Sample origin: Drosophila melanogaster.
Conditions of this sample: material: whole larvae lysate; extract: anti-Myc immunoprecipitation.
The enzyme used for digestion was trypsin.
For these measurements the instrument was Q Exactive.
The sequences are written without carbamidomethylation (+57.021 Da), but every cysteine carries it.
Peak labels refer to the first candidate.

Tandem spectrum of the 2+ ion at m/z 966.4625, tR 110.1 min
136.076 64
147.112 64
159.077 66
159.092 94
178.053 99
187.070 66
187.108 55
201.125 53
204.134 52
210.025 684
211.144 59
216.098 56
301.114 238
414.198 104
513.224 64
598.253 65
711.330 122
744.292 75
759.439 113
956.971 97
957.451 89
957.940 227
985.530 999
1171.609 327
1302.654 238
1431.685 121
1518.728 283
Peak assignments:
985.53,y9
1171.61,y10
1518.73,y13
301.11,b3
1302.65,y11
957.94,precursor-17^2
1431.69,y12
759.44,y7
414.20,b4
159.09,immonium W
957.45,precursor-18^2
744.29,b7-17
187.07,b2
159.08,a2
147.11,y1
201.13,LS internal
Interpretation: DANLSEMWPEGAQDIKK
Match probability: 0.99
Other contenders: none found
PTMs: none; Formula: C83H130N22O29S; Calculated mass: 1930.9095 Da; Error: +0.5 ppm; Intensity explained: 69%; Cleavages seen: 9 of 16; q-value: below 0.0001; Residues the ladder does not order: D1-A2, P9-E10, G11-K16